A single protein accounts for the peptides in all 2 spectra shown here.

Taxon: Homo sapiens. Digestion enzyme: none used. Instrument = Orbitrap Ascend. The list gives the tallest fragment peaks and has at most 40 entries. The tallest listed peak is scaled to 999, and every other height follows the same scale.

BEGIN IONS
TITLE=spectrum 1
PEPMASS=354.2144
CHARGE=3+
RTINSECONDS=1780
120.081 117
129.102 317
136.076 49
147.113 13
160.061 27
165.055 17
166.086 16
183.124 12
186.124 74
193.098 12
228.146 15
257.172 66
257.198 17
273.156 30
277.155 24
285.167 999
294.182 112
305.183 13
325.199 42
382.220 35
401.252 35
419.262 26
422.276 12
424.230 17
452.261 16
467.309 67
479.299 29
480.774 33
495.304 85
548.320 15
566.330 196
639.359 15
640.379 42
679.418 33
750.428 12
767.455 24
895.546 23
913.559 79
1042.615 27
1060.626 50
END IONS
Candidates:
#1 RAGPLSGKKF (confidence 99%)
Identified fragments:
120.081 imm(F)
166.086 y1
186.124 int(GK)
228.146 b2
257.172 a3
257.198 int(KK)
273.156 int(SGK)
277.155 y2-NH3
285.167 b3
294.182 y2
382.220 b4
401.252 int(SGKK)
422.276 y3
467.309 a5
479.299 y4
495.304 b5
548.320 y5-H2O
566.330 y5
639.359 b7
679.418 y6
750.428 b8-NH3
767.455 b8
895.546 b9
1060.626 p

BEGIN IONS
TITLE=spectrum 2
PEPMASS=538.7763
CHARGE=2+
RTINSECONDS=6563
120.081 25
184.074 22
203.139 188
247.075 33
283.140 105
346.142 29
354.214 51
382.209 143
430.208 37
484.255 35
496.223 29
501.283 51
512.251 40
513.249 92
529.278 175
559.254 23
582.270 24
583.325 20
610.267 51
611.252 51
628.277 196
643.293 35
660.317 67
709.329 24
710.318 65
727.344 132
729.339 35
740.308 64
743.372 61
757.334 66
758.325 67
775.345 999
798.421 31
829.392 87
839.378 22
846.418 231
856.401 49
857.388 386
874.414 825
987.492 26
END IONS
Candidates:
#1 FPANVMDVIA (confidence 99%)
Identified fragments:
120.081 imm(F)
203.139 y2
247.075 int(MD)
283.140 int(PAN)
346.142 int(VMD)
382.209 int(PANV)
430.208 b4
501.283 a5
512.251 b5-NH3
513.249 int(PANVM)
529.278 b5
628.277 int(PANVMD)
643.293 b6-NH3
660.317 b6
743.372 y7-H2O
757.334 b7-H2O
758.325 b7-NH3
775.345 b7
846.418 a8
856.401 b8-H2O
857.388 b8-NH3
874.414 b8
987.492 b9

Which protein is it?
Probable ATP-dependent RNA helicase DDX5 (DDX5, P17844).

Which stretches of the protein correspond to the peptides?
RAGPLSGKKF (25-34), FPANVMDVIA (101-110).

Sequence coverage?
A total of 20 of 614 residues (3%).